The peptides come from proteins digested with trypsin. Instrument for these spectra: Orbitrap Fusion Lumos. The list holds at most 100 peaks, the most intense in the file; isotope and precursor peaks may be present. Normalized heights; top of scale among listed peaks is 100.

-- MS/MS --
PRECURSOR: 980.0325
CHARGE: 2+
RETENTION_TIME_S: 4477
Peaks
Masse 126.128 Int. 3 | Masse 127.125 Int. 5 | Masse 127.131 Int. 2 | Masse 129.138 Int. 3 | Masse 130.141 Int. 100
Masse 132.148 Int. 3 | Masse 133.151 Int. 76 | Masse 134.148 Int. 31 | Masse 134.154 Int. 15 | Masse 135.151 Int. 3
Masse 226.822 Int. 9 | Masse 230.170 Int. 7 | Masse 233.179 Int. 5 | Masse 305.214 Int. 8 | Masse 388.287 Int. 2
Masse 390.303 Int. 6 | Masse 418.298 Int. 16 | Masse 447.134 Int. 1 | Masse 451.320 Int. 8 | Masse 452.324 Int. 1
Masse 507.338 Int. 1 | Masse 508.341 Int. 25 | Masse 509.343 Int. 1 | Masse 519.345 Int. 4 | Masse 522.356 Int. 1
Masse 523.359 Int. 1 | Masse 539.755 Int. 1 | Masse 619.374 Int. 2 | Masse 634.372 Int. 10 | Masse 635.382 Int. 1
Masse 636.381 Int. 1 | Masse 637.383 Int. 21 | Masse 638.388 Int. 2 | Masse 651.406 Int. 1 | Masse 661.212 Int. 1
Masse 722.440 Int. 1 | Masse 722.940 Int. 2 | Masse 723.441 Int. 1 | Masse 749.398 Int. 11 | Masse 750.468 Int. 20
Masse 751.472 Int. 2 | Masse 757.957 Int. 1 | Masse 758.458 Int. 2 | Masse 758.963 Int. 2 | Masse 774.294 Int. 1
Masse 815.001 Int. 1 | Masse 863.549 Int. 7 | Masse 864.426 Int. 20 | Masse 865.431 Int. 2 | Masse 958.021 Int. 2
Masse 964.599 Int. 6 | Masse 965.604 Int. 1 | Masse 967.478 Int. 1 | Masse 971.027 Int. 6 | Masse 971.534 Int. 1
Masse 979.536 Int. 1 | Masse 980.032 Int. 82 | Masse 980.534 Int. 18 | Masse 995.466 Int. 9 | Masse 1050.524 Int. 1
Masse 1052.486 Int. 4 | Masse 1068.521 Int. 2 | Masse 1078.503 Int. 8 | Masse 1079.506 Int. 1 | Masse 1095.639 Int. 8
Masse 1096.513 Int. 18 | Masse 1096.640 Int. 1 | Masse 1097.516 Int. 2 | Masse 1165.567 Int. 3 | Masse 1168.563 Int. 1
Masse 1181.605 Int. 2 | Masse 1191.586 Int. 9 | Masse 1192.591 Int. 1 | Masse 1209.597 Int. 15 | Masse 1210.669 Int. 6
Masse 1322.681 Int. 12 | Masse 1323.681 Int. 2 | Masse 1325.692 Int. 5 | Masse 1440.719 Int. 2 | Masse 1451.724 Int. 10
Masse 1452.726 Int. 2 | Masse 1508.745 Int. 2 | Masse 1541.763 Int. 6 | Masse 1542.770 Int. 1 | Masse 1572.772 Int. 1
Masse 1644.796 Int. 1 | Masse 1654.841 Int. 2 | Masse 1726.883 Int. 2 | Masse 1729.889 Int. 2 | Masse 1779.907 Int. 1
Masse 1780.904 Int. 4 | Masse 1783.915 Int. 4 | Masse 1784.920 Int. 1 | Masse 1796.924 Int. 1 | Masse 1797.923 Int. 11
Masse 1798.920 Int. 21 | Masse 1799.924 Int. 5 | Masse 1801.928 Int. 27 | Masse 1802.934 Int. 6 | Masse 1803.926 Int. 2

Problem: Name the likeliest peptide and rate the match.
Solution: (tmtpro)-LTDDDMTIIEGK(tmtpro)
Probability: 0.99

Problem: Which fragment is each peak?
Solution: 130.141 is reporter; 980.032 is parent(2+); 133.151 is reporter; 134.148 is reporter; 508.341 is y2; 637.383 is y3; 750.468 is y4; 864.426 is b5; 980.534 is parent(2+)+i; 1096.513 is b7; 418.298 is b1; 1209.597 is b8; 134.154 is reporter; 1322.681 is b9; 749.398 is b4; 634.372 is b3; 1451.724 is b10; 995.466 is b6; 1191.586 is b8-18; 1095.639 is y7; 451.320 is y1; 1078.503 is b7-18; 305.214 is cleaved tag; 863.549 is y5; 971.027 is parent-18(2+); 1210.669 is y8; 390.303 is a1; 1541.763 is y11; 964.599 is y6; 1325.692 is y9; 127.125 is reporter; 519.345 is b2; 135.151 is reporter; 132.148 is reporter; 129.138 is reporter; 126.128 is reporter; 865.431 is b5+i; 1097.516 is b7+i; 127.131 is reporter; 619.374 is y3-18; 1181.605 is a8; 1440.719 is y10; 1068.521 is a7; 751.472 is y4+i; 1323.681 is b9+i; 638.388 is y3+i; 1452.726 is b10+i; 1508.745 is b11; 1096.640 is y7+i; 1079.506 is b7-18+i; 1192.591 is b8-18+i; 509.343 is y2+i; 452.324 is y1+i; 971.534 is parent-18(2+)+i; 965.604 is y6+i; 1542.770 is y11+i; 447.134 is int(TDDD)